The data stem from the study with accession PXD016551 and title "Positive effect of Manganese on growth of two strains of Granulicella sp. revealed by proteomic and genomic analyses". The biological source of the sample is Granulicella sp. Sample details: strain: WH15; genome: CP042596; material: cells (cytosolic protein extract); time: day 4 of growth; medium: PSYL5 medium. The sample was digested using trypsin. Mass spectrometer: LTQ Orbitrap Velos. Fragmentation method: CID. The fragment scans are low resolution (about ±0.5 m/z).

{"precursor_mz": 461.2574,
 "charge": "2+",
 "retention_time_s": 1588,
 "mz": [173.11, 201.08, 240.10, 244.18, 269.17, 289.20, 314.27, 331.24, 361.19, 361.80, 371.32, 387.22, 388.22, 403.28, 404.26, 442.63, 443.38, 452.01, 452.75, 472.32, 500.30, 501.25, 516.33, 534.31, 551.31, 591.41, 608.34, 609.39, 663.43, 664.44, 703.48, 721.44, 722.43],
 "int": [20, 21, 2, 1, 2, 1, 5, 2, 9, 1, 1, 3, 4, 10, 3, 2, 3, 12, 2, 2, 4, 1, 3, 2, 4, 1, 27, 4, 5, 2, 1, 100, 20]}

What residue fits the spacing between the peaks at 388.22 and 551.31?
The match is tyrosine (Y): gap 163.09, residue mass 163.06.

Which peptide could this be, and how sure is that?
#1 TVIGYGSPK - 0.99

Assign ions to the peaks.
| m/z | ion |
|---|---|
| 721.44 | y7 |
| 608.34 | y6 |
| 201.08 | b2 |
| 173.11 | a2 |
| 722.43 | y7 13C |
| 452.01 | prec-18^2 |
| 361.19 | y7^2 |
| 314.27 | b3 |
| 551.31 | y5 |
| 388.22 | y4 |
| 609.39 | y6 13C |
| 516.33 | b5-18 |
| 331.24 | y3 |
| 244.18 | y2 |